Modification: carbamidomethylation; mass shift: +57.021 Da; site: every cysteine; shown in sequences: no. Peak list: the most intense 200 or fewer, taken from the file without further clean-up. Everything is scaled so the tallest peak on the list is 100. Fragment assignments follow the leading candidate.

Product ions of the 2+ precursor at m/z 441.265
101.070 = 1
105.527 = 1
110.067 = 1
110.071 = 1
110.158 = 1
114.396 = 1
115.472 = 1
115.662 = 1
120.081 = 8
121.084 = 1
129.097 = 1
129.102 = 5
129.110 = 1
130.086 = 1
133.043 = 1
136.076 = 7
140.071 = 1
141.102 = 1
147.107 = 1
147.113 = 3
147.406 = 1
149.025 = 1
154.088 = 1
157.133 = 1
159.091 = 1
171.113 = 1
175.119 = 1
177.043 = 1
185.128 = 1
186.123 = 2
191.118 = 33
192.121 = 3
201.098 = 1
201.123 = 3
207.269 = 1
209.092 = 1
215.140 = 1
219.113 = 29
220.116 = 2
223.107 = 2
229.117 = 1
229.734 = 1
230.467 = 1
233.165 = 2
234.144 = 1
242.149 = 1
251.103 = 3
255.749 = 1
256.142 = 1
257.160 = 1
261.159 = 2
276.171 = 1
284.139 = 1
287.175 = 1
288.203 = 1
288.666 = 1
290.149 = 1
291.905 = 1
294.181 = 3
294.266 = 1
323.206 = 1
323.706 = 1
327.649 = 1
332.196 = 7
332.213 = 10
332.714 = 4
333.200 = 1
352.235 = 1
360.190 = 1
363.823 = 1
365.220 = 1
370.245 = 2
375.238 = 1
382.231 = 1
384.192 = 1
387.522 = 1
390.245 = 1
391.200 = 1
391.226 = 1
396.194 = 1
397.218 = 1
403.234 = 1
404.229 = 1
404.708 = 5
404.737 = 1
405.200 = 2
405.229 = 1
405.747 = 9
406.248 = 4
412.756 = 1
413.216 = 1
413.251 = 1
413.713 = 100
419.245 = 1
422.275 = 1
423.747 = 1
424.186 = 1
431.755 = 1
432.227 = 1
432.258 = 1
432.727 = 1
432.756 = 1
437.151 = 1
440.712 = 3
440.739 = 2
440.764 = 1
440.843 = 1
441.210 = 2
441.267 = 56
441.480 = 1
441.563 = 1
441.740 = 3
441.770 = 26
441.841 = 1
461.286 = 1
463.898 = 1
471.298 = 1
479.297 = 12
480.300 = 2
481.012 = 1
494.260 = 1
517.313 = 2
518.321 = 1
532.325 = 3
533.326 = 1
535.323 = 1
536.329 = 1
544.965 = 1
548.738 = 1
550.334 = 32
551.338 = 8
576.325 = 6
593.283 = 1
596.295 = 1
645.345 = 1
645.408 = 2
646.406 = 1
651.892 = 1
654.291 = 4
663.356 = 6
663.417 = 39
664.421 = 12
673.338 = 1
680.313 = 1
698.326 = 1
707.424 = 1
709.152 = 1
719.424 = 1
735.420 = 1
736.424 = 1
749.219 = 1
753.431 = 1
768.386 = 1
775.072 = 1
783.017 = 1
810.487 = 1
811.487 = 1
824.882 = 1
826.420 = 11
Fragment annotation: y1 +K 147.113; y2 +F 294.181; y3 +K 422.275; y4 +G 479.297; y5 +A 550.334; y6 +L 663.417; y6++ 332.213; y7 +F 810.487; y7++ 405.747; b2 +AF 219.113; b3 +L 332.196; b4 +A 403.234; b7 +GKF 735.420; y1-H2O 129.102; y1-NH3 130.086; y2-H2O 276.171; y4-H2O 461.286; a2 191.118; a4 375.238; a7 707.424; prec-H2O++ 432.258; prec++ 441.267; internal-LA-CO 157.133; internal-LA 185.128; internal-GK 186.123; internal-FL-CO 233.165; internal-LAG 242.149; internal-AGK 257.160; internal-FL 261.159; internal-LAGK 370.245; internal-AGKF 404.229; immonium F 120.081; immonium F iso1 121.084; a2 iso1 192.121; b2 iso1 220.116; y6++ iso1 332.714; b3 iso1 333.200; y7++ iso1 406.248; prec-H2O++ iso1 432.756; y4 iso1 480.300; y5 iso1 551.338; y6 iso1 664.421; b7 iso1 736.424; y7 iso1 811.487
Possible identities:
#1 AFLAGKFK (99%)
Modified residues: none | Calculated mass: 880.5171 Da | Stretches of unproven order: none

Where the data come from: The sample: run type: standard. Fragment ions were generated by HCD. The peptides are synthetic standards.